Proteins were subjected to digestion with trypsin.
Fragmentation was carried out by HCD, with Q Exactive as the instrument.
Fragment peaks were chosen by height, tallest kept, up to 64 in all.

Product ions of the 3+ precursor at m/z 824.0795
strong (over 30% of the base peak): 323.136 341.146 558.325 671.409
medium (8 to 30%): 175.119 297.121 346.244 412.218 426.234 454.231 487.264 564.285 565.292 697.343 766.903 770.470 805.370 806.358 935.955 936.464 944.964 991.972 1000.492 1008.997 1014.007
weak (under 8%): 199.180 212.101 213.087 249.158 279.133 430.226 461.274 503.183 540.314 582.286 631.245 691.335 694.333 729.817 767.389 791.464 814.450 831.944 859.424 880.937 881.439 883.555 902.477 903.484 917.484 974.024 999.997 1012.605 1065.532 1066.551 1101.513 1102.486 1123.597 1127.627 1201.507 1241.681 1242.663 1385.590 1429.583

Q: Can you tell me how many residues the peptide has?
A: Residues: 21.

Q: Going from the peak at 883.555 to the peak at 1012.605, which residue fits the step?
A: Spacing 129.050 -> glutamate (E), residue mass 129.043.

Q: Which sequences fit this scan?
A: [Gln->pyro-Glu]-QTQLQQNNYQNDELVIPDAKK
Match confidence: near certain, 99%
Other candidates: none

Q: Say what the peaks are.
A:
- 558.325: y5+
- 341.146: b3+
- 323.136: b3-H2O+
- 671.409: y6+
- 454.231: b4+
- 936.464: y16-NH3++
- 1000.492: y17-NH3++
- 766.903: y13++
- 770.470: y7+
- 944.964: y16++
- 346.244: y3+
- 412.218: int. PDAK
- 935.955: y16-H2O++
- 564.285: b5-H2O+
- 426.234: a4+
- 1008.997: y17++
- 881.439: y15++ M+1
- 582.286: b5+
- 540.314: y5-H2O+
- 1065.532: y18++
- 883.555: y8+
- 1127.627: y10+
- 1101.513: b9+
- 880.937: y15++
- 999.997: y17-H2O++
- 213.087: b2+
- 1241.681: y11+
- 1012.605: y9+
- 461.274: y4+